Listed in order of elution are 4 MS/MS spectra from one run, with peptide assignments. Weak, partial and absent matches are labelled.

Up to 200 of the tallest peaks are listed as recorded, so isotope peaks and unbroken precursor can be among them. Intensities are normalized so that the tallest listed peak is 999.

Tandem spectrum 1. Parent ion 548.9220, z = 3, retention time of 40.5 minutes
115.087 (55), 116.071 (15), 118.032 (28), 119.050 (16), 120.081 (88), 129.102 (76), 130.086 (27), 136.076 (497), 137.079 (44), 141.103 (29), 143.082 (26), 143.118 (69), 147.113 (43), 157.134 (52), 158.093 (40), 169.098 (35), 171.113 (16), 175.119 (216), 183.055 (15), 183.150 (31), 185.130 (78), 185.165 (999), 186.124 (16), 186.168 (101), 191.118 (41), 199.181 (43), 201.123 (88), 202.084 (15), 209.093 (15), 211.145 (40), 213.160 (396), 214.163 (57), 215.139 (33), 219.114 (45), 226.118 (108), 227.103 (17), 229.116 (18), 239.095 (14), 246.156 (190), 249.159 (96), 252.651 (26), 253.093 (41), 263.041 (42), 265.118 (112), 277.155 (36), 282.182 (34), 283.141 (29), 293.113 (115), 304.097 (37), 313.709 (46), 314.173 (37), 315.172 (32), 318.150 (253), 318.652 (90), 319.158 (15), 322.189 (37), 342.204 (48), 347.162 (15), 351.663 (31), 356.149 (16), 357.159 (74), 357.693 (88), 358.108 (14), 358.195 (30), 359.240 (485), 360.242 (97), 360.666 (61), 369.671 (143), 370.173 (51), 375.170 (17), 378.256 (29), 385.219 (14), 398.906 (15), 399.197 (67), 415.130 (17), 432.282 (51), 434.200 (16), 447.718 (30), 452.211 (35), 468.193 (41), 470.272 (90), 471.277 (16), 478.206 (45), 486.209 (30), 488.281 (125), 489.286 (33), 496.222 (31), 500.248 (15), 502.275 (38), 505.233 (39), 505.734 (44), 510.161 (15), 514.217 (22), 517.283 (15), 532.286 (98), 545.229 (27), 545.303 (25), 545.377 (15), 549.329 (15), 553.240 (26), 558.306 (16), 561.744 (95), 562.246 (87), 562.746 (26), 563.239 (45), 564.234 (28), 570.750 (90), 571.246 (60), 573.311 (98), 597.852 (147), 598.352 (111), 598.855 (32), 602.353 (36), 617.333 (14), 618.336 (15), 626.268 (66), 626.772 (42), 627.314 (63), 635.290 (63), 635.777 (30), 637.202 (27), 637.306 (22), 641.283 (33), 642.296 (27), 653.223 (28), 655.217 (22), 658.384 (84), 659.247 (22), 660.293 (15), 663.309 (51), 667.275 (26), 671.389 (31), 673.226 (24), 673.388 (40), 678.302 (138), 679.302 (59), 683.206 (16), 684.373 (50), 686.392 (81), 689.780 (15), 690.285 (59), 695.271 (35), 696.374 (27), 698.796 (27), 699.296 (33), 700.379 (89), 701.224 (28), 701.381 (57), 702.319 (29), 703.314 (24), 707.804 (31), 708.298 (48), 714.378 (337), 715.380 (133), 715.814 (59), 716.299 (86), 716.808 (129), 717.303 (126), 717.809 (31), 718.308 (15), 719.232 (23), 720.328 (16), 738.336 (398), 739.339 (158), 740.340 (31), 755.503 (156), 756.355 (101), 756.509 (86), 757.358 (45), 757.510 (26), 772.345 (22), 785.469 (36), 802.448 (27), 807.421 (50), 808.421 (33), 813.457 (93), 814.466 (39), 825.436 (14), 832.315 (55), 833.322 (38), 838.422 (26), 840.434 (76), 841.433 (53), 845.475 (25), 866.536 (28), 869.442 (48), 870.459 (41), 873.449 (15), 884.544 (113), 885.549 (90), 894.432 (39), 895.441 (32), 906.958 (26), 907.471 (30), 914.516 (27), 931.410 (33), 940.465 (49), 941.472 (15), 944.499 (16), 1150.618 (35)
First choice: VLYEMDGVPEELAR + an aluminium ion in place of three protons (+23.958 Da) (site open)
Chance of being right: 90%
Precursor neutral mass: 1643.744 Da
Fragment assignments: 175.119 (y1), 246.156 (y2), 359.240 (y3), 488.281 (y4), 641.283 (y5), 738.336 (y6), 369.671 (y6++), 894.432 (y8), 447.718 (y8++), 505.233 (y9++), 570.750 (y10++), 716.808 (y12++), 478.206 (y12+++), 213.160 (b2), 158.093 (y1-NH3), 470.272 (y4-H2O), 720.328 (y6-H2O), 360.666 (y6-H2O++), 496.222 (y9-H2O++), 561.744 (y10-H2O++), 626.268 (y11-H2O++), 707.804 (y12-H2O++), 185.165 (a2), 157.134 (int. LA-CO), 185.130 (int. LA), 249.159 (int. LY-CO), 265.118 (int. YE-CO), 277.155 (int. LY), 293.113 (int. YE), 304.097 (int. MDG), 314.173 (int. ELA), 136.076 (Y immonium), 137.079 (Y immonium isotope), 186.168 (a2 isotope), 214.163 (b2 isotope), 360.242 (y3 isotope), 370.173 (y6++ isotope), 471.277 (y4-H2O isotope), 489.286 (y4 isotope), 505.734 (y9++ isotope), 562.246 (y10-H2O++ isotope), 562.746 (y10-H2O++ 2nd isotope), 571.246 (y10++ isotope), 626.772 (y11-H2O++ isotope), 717.303 (y12++ isotope), 717.809 (y12++ 2nd isotope), 718.308 (y12++ 3rd isotope), 739.339 (y6 isotope), 740.340 (y6 2nd isotope), 895.441 (y8 isotope)

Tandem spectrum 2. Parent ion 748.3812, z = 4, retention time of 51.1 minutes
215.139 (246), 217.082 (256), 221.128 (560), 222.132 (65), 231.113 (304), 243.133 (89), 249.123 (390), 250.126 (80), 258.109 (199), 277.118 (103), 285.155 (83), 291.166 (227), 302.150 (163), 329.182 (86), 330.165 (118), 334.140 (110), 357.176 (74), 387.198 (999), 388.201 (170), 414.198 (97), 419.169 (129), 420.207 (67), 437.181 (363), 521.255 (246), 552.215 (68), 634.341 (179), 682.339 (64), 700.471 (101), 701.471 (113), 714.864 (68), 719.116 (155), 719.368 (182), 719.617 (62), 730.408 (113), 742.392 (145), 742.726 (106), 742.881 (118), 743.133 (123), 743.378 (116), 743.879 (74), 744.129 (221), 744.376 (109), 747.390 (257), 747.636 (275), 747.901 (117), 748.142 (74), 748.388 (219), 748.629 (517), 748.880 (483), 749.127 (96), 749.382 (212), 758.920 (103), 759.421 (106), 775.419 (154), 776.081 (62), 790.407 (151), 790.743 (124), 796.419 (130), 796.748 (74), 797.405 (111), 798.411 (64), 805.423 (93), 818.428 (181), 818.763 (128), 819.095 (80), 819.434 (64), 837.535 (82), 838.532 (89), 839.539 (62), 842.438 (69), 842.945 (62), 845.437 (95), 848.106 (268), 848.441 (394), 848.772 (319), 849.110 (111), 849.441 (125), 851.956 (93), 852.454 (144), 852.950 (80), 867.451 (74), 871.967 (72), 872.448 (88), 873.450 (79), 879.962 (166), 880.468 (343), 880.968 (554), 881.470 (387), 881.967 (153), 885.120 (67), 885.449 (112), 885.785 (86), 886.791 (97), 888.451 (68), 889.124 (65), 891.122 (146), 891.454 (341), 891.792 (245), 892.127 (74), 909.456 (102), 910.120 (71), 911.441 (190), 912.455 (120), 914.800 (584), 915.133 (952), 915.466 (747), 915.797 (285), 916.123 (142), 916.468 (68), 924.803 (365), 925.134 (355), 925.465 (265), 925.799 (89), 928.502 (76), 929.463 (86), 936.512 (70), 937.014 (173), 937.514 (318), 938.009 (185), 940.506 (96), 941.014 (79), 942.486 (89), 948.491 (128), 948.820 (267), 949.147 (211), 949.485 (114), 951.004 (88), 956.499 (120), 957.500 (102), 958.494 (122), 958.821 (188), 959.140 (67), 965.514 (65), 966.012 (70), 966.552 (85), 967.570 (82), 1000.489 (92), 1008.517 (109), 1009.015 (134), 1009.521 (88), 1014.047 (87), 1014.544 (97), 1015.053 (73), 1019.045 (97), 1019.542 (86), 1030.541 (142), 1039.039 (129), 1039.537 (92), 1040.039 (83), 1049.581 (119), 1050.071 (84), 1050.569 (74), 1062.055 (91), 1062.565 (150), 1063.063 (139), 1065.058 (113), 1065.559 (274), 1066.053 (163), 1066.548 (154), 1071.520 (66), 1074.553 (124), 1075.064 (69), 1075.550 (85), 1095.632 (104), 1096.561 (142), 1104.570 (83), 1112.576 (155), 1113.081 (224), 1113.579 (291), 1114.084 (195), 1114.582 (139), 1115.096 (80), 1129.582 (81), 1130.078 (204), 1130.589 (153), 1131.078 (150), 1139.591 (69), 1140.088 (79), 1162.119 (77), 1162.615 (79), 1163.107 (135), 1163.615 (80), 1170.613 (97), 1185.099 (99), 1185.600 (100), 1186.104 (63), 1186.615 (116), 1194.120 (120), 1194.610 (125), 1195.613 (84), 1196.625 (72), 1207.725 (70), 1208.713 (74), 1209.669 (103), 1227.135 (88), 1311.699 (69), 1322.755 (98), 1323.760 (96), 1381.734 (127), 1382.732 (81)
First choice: FTAEGVQEIDYKDIATLK[Carbamidomethyl]NYITESGK
Chance of being right: 90%
Share of listed intensity explained: 34%; Precursor neutral mass: 2989.496 Da
Fragment assignments: 291.166 (y3), 420.207 (y4), 521.255 (y5), 634.341 (y6), 797.405 (y7), 911.441 (y8), 1096.561 (y9), 1381.734 (y12), 805.423 (y14++), 951.004 (y16++), 1008.517 (y17++), 1065.058 (y18++), 1129.582 (y19++), 848.106 (y22+++), 891.122 (y23+++), 914.800 (y24+++), 249.123 (b2), 796.419 (y14-H2O++), 942.486 (y16-NH3++), 1185.099 (y20-NH3++), 231.113 (b2-H2O), 302.150 (b3-H2O), 221.128 (a2), 744.129 (precursor-NH3++++), 258.109 (int. AEG), 285.155 (int. GVQ), 357.176 (int. VQE), 414.198 (int. EGVQ), 222.132 (a2 isotope), 250.126 (b2 isotope), 744.376 (precursor-NH3++++ isotope), 798.411 (y7 isotope), 848.441 (y22+++ isotope), 848.772 (y22+++ 2nd isotope), 849.110 (y22+++ 3rd isotope), 891.454 (y23+++ isotope), 891.792 (y23+++ 2nd isotope), 892.127 (y23+++ 3rd isotope), 915.133 (y24+++ isotope), 915.466 (y24+++ 2nd isotope), 915.797 (y24+++ 3rd isotope), 1009.015 (y17++ isotope), 1009.521 (y17++ 2nd isotope), 1065.559 (y18++ isotope), 1066.053 (y18++ 2nd isotope), 1066.548 (y18++ 3rd isotope), 1130.078 (y19++ isotope), 1130.589 (y19++ 2nd isotope), 1185.600 (y20-NH3++ isotope), 1186.104 (y20-NH3++ 2nd isotope), 1186.615 (y20-NH3++ 3rd isotope), 1382.732 (y12 isotope)

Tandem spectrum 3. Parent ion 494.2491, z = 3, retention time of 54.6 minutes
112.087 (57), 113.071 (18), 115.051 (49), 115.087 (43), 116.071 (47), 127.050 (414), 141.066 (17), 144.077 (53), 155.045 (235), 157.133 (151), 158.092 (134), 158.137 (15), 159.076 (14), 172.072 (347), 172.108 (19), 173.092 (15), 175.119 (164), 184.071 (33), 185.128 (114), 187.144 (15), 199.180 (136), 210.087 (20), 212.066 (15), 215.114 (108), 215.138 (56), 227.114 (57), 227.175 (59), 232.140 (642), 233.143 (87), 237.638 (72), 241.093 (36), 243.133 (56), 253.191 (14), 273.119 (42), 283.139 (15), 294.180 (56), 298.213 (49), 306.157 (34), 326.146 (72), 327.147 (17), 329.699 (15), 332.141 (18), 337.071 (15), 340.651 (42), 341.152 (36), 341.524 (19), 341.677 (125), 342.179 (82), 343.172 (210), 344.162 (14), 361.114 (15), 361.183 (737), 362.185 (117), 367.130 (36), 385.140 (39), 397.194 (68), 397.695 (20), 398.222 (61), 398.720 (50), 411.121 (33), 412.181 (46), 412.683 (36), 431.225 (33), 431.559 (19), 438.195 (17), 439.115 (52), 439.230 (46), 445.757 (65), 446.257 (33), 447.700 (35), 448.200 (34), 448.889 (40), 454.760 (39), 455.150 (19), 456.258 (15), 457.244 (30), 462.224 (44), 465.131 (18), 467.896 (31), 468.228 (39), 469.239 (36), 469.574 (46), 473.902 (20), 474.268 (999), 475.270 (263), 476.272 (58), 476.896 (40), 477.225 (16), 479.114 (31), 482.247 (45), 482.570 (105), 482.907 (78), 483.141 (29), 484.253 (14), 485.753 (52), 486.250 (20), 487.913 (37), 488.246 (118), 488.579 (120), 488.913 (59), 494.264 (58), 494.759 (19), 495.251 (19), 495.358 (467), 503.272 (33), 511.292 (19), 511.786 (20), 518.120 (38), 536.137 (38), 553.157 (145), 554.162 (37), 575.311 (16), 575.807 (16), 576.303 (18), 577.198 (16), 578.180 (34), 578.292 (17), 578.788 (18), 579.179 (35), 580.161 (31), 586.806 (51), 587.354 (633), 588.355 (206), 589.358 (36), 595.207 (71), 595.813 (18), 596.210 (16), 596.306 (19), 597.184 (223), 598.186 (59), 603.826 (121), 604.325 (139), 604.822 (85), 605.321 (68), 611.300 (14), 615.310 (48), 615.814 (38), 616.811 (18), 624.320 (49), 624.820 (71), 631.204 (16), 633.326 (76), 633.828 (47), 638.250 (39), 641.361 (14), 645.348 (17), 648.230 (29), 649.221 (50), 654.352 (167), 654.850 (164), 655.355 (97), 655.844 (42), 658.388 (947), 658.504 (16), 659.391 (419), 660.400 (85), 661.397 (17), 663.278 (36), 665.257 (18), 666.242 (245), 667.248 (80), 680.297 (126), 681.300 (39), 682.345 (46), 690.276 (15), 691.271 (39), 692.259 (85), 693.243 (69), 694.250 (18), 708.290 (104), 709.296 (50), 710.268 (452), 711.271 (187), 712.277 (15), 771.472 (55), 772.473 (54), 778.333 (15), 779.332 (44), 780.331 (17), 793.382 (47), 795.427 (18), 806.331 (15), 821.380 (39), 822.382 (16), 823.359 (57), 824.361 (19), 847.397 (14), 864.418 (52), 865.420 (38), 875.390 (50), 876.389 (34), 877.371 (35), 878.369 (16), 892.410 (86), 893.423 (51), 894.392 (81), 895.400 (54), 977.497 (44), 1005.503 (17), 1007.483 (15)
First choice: GNTGENLLALLEGR plus an aluminium ion in place of three protons (+23.958 Da), site not determined
Chance of being right: 90%
Precursor neutral mass: 1479.725 Da
Fragment assignments: 175.119 (y1), 232.140 (y2), 361.183 (y3), 474.268 (y4), 237.638 (y4++), 587.354 (y5), 294.180 (y5++), 658.388 (y6), 329.699 (y6++), 771.472 (y7), 576.303 (y10++), 172.072 (b2), 273.119 (b3), 483.141 (b5), 597.184 (b6), 710.268 (b7), 823.359 (b8), 894.392 (b9), 1007.483 (b10), 158.092 (y1-NH3), 215.114 (y2-NH3), 343.172 (y3-H2O), 456.258 (y4-H2O), 457.244 (y4-NH3), 641.361 (y6-NH3), 595.813 (y11-H2O++), 596.306 (y11-NH3++), 155.045 (b2-NH3), 465.131 (b5-H2O), 579.179 (b6-H2O), 580.161 (b6-NH3), 692.259 (b7-H2O), 693.243 (b7-NH3), 806.331 (b8-NH3), 877.371 (b9-NH3), 144.077 (a2), 488.246 (precursor-H2O+++), 141.066 (int. TG-H2O), 157.133 (int. LA-CO), 159.076 (int. TG), 185.128 (int. LA), 199.180 (int. LL-CO), 215.138 (int. LE-CO), 227.175 (int. LL), 243.133 (int. LE), 298.213 (int. LLA), 112.087 (R-NH3 immonium), 158.137 (int. LA-CO isotope), 233.143 (y2 isotope), 362.185 (y3 isotope), 475.270 (y4 isotope), 476.272 (y4 2nd isotope), 488.579 (precursor-H2O+++ isotope), 488.913 (precursor-H2O+++ 2nd isotope), 588.355 (y5 isotope), 589.358 (y5 2nd isotope), 598.186 (b6 isotope), 659.391 (y6 isotope), 660.400 (y6 2nd isotope), 694.250 (b7-NH3 isotope), 711.271 (b7 isotope), 712.277 (b7 2nd isotope), 772.473 (y7 isotope), 824.361 (b8 isotope), 878.369 (b9-NH3 isotope), 895.400 (b9 isotope)

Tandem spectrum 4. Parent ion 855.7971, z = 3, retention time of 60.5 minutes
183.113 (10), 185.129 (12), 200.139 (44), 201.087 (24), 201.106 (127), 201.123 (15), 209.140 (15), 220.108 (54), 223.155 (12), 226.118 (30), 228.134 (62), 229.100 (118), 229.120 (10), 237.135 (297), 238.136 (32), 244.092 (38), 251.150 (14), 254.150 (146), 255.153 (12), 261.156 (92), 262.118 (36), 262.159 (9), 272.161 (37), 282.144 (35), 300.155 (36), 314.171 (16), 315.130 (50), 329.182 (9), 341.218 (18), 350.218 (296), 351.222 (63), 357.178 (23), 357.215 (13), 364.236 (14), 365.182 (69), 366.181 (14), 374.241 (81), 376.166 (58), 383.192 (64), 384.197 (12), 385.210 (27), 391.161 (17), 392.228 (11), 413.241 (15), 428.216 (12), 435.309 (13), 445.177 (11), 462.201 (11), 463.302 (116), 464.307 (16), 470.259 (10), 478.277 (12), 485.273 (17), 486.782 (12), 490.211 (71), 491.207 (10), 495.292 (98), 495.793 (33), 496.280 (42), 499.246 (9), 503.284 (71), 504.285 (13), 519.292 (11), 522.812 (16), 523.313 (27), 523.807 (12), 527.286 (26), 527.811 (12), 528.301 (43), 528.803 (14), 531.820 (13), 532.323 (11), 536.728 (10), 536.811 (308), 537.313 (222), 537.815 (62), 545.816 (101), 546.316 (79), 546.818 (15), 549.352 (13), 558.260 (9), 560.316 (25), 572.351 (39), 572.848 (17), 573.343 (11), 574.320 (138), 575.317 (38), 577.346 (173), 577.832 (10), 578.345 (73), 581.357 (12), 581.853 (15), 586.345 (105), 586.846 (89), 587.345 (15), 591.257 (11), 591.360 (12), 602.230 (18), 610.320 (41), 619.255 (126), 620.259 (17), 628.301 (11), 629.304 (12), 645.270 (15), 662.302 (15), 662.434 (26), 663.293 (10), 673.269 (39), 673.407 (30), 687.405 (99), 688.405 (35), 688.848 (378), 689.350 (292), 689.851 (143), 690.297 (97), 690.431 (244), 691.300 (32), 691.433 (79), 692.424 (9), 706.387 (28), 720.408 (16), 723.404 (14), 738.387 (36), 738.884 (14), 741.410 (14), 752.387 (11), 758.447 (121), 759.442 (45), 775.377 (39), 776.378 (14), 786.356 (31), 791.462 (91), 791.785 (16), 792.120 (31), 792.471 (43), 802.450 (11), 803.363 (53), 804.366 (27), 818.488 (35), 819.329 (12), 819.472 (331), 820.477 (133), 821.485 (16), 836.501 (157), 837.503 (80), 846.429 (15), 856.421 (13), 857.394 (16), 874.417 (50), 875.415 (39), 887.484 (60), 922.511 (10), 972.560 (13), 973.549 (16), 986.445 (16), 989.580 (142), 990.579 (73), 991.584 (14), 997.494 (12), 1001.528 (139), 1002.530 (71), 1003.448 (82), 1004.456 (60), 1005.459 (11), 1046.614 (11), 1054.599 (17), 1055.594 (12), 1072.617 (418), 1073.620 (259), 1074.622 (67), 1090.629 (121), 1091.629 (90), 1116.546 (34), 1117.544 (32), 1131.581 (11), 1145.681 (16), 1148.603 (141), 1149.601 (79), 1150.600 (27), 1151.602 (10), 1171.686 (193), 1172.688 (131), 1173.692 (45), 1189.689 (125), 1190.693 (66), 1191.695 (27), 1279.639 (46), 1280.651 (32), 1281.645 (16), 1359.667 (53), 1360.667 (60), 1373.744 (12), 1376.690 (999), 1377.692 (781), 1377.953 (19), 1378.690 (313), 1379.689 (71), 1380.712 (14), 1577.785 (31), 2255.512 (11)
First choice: no reliable match
Precursor neutral mass: 2564.369 Da

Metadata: The sample: method: data-dependent acquisition. Enzyme used for proteolysis: trypsin. Fragmented using HCD.